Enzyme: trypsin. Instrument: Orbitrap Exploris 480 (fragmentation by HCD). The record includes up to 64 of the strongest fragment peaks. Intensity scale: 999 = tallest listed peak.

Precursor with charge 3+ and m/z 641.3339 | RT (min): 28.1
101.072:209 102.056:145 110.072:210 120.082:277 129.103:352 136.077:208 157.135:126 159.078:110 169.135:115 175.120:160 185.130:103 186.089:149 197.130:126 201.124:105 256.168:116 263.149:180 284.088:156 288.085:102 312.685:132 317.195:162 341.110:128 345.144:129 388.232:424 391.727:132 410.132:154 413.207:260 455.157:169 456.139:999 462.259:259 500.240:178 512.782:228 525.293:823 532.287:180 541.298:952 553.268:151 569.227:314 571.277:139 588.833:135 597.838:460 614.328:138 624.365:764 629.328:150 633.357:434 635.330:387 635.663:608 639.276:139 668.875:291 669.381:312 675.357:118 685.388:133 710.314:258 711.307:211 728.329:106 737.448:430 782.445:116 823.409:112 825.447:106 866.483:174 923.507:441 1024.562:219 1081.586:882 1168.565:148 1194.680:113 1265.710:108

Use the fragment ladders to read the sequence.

A neutral mass of 1920.980 Da follows from the precursor at m/z 641.3339 with charge 3+.

y ions, from the C-terminus, starting at water plus a proton (19.018):
y1 175.120: +156.102 = R
y3 317.195: +142.075 = possibly A + A
y4 388.232: +71.037 = A
y5 525.293: +137.061 = H
y6 624.365: +99.072 = V
y7 737.448: +113.083 = L/I
y8 866.483: +129.035 = E
y9 923.507: +57.024 = G
y10 1024.562: +101.055 = T
y11 1081.586: +57.024 = G
y12 1194.680: +113.094 = L/I
y13 1265.710: +71.030 = A
Intact peptide (MH+) less the final y ion: 656.28 = an unassigned stretch

b ladder, read from the N-terminal end, beginning with a proton (1.007):
b2 186.089: +185.082 = maybe A + N, or G + Q; order not shown
b(n) 728.329: +542.240 = an unassigned stretch

Given the precursor mass, the b ion at 186.089 and the y ion at 1265.710 break bonds that are 471.20 apart: an unassigned stretch

The steps fix (185.082 Da)(471.20 Da)ALGTGELVHA(142.075 Da)R, where a mass stands for residues that they leave open. L = Leu or Ile.

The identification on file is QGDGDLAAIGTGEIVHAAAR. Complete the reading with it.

185.082 Da is QG, whose residues add up to 185.080.
471.20 Da is DGDLA, whose residues add up to 471.197.
142.075 Da is AA, whose residues add up to 142.074.
The peptide's calculated mass is 1920.965 Da.

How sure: 0.99
Labelled peaks:
| m/z | ion |
|---|---|
| 101.072 | a1 |
| 102.056 | E immonium |
| 110.072 | H immonium |
| 157.135 | int(LA-28) |
| 159.078 | int(GT) |
| 175.120 | y1 |
| 185.130 | int(LA) |
| 186.089 | b2 |
| 256.168 | int(LAA) |
| 263.149 | y5^2 |
| 284.088 | b3-17 |
| 288.085 | int(DGD) |
| 312.685 | y6^2 |
| 317.195 | y3 |
| 341.110 | b4-17 |
| 345.144 | int(GTGE) |
| 388.232 | y4 |
| 455.157 | b5-18 |
| 456.139 | b5-17 |
| 462.259 | y9^2 |
| 512.782 | y10^2 |
| 525.293 | y5 |
| 532.287 | y11-18^2 |
| 541.298 | y11^2 |
| 569.227 | b6-17 |
| 588.833 | y12-18^2 |
| 597.838 | y12^2 |
| 624.365 | y6 |
| 633.357 | y13^2 |
| 635.330 | precursor-18^3 |
| 635.663 | precursor-17^3 |
| 639.276 | b7-18 |
| 668.875 | y14^2 |
| 669.381 | y14^2+i |
| 710.314 | b8-18 |
| 711.307 | b8-17 |
| 728.329 | b8 |
| 737.448 | y7 |
| 823.409 | b9-18 |
| 866.483 | y8 |
| 923.507 | y9 |
| 1024.562 | y10 |
| 1081.586 | y11 |
| 1194.680 | y12 |
| 1265.710 | y13 |